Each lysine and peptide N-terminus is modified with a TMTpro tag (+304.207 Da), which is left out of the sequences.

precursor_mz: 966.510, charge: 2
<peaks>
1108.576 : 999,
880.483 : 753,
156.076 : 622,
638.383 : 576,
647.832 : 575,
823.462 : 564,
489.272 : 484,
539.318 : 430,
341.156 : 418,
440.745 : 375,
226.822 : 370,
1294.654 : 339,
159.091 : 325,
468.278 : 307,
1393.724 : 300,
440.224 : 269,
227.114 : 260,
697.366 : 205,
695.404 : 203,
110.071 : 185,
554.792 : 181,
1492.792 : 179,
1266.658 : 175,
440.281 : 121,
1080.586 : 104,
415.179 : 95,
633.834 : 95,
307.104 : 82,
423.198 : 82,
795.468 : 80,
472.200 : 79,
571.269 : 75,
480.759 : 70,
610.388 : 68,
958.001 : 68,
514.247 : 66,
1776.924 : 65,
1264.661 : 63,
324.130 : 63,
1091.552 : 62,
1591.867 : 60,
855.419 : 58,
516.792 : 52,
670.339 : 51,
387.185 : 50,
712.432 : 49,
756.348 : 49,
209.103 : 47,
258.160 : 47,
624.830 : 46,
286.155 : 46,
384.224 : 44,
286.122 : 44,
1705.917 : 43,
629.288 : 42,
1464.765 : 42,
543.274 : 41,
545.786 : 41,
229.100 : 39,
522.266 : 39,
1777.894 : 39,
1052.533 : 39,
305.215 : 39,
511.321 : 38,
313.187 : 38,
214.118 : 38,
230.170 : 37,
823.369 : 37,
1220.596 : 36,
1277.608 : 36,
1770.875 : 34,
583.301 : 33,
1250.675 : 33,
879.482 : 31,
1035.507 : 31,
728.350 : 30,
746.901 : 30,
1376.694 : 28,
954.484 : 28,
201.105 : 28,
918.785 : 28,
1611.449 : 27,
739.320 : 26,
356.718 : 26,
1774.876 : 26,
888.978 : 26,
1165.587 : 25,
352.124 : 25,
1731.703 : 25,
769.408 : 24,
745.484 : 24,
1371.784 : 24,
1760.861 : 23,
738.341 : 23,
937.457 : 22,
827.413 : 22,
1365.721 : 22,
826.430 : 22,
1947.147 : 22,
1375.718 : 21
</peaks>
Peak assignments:
- 156.08: y1
- 227.11: y2
- 341.16: y3
- 440.22: y4
- 1052.53: y9
- 468.28: b1
- 539.32: b2
- 638.38: b3
- 695.40: b4
- 823.46: b5
- 880.48: b6
- 1108.58: b8
- 1294.65: b9
- 1393.72: b10
- 1492.79: b11
- 1591.87: b12
- 1705.92: b13
- 209.10: y2-H2O
- 324.13: y3-NH3
- 423.20: y4-NH3
- 522.27: y5-NH3
- 1035.51: y9-NH3
- 1220.60: y11-NH3
- 1091.55: b8-NH3
- 1375.72: b10-H2O
- 1376.69: b10-NH3
- 440.28: a1
- 511.32: a2
- 610.39: a3
- 795.47: a5
- 1080.59: a8
- 1266.66: a9
- 1365.72: a10
- 958.00: parent-NH3^2+
- 201.11: internal-PM-CO
- 214.12: internal-VN
- 229.10: internal-PM
- 258.16: internal-WV-CO
- 286.12: internal-GPM
- 286.16: internal-WV
- 313.19: internal-VVN
- 384.22: internal-VVNA
- 415.18: internal-PMW
- 472.20: internal-GPMW
- 514.25: internal-PMWV
- 110.07: H immonium
- 159.09: W immonium
- 305.22: cleaved tag
Putative peptide: YAVGQGPMWVVVNAH
Estimated probability: 0.99
Not ruled out: none
Calculated mass: 1931.0048 Da | Matched intensity: 68% | Bonds covered: 13 of 14 | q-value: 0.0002

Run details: The enzyme used for digestion was trypsin. The measurements were made on Orbitrap Fusion Lumos.